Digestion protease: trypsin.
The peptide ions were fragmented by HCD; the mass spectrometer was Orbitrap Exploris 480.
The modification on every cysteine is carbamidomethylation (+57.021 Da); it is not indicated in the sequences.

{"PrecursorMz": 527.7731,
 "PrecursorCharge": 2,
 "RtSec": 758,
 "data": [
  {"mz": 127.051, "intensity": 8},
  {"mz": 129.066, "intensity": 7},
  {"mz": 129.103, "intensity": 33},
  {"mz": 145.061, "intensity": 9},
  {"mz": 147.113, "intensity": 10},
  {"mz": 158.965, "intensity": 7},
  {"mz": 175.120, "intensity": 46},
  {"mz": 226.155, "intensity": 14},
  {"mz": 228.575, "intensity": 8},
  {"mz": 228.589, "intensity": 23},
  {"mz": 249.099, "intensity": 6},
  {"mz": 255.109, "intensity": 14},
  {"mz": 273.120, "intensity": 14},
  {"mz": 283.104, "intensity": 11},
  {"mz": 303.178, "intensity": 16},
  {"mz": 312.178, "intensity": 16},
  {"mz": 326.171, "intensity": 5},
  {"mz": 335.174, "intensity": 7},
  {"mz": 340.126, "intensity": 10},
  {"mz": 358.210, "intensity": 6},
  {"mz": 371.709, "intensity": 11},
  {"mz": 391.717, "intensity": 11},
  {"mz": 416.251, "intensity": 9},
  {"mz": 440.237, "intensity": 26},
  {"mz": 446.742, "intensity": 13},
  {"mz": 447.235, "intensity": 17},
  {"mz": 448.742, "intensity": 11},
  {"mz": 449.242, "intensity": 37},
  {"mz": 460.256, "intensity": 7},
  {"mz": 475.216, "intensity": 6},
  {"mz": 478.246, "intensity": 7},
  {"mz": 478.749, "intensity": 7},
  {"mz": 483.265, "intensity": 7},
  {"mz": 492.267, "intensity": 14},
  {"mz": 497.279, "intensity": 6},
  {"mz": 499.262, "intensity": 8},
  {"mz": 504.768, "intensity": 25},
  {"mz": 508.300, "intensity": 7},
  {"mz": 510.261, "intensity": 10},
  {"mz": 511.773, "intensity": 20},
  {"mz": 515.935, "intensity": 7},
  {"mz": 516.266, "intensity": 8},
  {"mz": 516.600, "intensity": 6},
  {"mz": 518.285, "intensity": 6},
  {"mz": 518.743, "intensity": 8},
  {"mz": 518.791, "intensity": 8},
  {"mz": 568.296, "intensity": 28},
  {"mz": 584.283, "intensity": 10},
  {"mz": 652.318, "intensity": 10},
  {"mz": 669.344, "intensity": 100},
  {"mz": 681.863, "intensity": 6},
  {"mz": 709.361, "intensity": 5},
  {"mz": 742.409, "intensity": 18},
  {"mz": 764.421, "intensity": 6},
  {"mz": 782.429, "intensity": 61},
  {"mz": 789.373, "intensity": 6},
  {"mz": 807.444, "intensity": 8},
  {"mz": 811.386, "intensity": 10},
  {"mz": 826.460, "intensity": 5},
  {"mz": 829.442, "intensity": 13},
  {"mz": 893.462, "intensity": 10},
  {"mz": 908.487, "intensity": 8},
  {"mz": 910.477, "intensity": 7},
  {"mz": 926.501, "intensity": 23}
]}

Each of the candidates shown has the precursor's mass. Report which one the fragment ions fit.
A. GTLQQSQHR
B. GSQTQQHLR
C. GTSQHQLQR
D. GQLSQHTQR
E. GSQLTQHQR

Choice E (GSQLTQHQR).

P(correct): 99%
Explained peaks:
b2-H2O+	127.051
b2+	145.061
y1+	175.120
b3-H2O+	255.109
b3+	273.120
y2+	303.178
y5-H2O++	326.171
y5++	335.174
y6++	391.717
y3+	440.237
y7-H2O++	446.742
y7-NH3++	447.235
y8++	499.262
y4+	568.296
y5-NH3+	652.318
y5+	669.344
y6-H2O+	764.421
y6+	782.429
y7-NH3+	893.462